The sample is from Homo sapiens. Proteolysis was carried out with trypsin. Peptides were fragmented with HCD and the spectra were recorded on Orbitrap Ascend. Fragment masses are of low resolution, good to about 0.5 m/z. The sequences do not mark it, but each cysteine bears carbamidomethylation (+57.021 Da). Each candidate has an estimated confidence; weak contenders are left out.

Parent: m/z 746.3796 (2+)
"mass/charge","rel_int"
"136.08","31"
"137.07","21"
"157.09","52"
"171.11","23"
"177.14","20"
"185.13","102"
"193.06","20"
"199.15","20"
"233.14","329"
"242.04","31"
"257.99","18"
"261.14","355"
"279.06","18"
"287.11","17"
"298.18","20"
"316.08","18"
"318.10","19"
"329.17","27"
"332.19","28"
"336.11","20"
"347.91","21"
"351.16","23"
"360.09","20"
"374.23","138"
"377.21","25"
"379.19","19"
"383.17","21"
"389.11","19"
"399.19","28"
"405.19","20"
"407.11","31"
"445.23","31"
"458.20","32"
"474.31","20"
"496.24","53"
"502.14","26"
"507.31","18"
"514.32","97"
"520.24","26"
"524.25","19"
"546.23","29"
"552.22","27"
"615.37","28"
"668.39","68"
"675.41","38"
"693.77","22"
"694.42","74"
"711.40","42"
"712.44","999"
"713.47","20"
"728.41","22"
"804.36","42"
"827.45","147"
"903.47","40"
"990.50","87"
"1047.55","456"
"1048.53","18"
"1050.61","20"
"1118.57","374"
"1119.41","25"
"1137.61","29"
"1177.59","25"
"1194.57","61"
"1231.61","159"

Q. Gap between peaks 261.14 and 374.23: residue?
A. The step is 113.09; leucine or isoleucine (L/I) has residue mass 113.08 and matches it.

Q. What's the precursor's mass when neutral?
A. 1490.745 Da. Working: subtract the proton mass 1.00728 from the m/z, then multiply by 2.

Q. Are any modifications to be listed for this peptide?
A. Yes, the peptide has a heavy SILAC label on R13.

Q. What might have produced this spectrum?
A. LFLAGYDPTPTMR[Label:13C(6)15N(4)]
Estimated confidence: high

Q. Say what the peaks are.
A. y6 (712.44) | y9 (1047.55) | y10 (1118.57) | b2 (261.14) | a2 (233.14) | y11 (1231.61) | y7 (827.45) | b3 (374.23) | y1 (185.13) | y4 (514.32) | y8 (990.50) | y6-H2O (694.42) | imm(Y) (136.08) | b4 (445.23) | y3-H2O (399.19) | y5 (615.37) | y10 isotope (1119.41) | a5 (474.31) | y6 isotope (713.47) | y2-H2O (298.18) | y9 isotope (1048.53)

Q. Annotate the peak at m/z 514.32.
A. m/z 514.32 is identified as y4, representing the last 4 residues (PTMR), charge 1+.